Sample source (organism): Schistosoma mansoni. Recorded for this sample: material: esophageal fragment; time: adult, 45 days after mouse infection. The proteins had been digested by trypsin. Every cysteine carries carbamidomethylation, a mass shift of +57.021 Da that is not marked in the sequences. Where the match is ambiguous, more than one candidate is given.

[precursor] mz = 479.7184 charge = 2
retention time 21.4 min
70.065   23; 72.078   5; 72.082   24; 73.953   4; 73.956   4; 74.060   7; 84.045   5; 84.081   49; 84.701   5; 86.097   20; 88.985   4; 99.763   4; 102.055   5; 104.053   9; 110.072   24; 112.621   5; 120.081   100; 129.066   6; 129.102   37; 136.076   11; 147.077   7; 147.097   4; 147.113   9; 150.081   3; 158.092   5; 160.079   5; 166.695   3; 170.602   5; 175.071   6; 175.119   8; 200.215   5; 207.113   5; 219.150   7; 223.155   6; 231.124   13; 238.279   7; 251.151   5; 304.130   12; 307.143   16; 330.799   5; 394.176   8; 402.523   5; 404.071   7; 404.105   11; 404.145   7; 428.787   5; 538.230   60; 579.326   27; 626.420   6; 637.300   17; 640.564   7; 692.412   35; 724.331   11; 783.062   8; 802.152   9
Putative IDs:
1. SSFVGSSCK 99%
Modified residues: only the fixed ones | Formula: C39H63N11O15S | Precursor mass error: -0.3 ppm | Intensity explained: 49% | Cleavages seen: 6 of 8 | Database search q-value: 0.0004 | Species: Schistosoma mansoni | Order taken from the database: G5-S6
Labelled peaks: 120.081 is imm F, 538.230 is y5, 84.081 is imm K-NH3, 129.102 is y1-H2O, 72.082 is imm V, 637.300 is y6, 307.143 is y2, 304.130 is b3-H2O, 147.113 is y1, 394.176 is y3, 147.077 is a2, 175.071 is b2